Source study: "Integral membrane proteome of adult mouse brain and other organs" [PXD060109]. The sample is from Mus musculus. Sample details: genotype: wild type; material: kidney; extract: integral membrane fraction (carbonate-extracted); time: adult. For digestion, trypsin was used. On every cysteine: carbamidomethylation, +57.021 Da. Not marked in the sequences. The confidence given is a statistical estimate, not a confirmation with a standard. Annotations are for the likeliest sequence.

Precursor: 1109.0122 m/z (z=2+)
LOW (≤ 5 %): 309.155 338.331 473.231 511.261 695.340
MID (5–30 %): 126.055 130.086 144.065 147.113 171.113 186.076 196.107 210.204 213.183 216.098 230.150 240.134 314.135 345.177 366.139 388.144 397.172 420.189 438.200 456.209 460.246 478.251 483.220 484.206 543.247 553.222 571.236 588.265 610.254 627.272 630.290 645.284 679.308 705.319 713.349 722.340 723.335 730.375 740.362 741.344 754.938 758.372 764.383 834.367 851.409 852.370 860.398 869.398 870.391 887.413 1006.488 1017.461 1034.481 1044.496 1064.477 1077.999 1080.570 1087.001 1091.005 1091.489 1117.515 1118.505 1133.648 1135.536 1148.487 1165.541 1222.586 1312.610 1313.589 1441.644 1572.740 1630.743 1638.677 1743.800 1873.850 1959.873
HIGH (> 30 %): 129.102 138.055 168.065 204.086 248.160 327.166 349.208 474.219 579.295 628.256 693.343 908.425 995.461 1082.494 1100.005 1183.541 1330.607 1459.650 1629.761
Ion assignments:
y1: 147.113
y2: 248.160
y3: 349.208
y4: 478.251
y5: 579.295
y6: 693.343
y7: 764.383
y8: 851.409
y9: 908.425
y10: 995.461
y11: 1082.494
y12: 1183.541
y13: 1330.607
y14: 1459.650
y15: 1572.740
y16: 1629.761
y17: 1743.800
y19: 1959.873
y20^2: 1044.496
b3: 345.177
b4: 474.219
b5: 588.265
b6: 645.284
b7: 758.372
b8: 887.413
b9: 1034.481
b10: 1135.536
b17^2: 870.391
y1-18: 129.102
y1-17: 130.086
y4-18: 460.246
y11-18: 1064.477
y12-18: 1165.541
y13-18: 1312.610
y13-17: 1313.589
y14-18: 1441.644
b2-18: 240.134
b3-18: 327.166
b4-18: 456.209
b5-17: 571.236
b6-18: 627.272
b6-17: 628.256
b7-18: 740.362
b7-17: 741.344
b8-18: 869.398
b9-17: 1017.461
b10-18: 1117.515
b10-17: 1118.505
a2: 230.150
a7: 730.375
a9: 1006.488
prec-18^2: 1100.005
internal GL: 171.113
internal NT: 216.098
internal SENG: 388.144
Potential peptides:
  (fo)-TKSENGLEFTSSGSANTETTK (medium, 75%)
  TK(fo)SENGLEFTSSGSANTETTK (very low, 15%)
The peaks do not settle the modification site.
Neutral mass: 2216.010 Da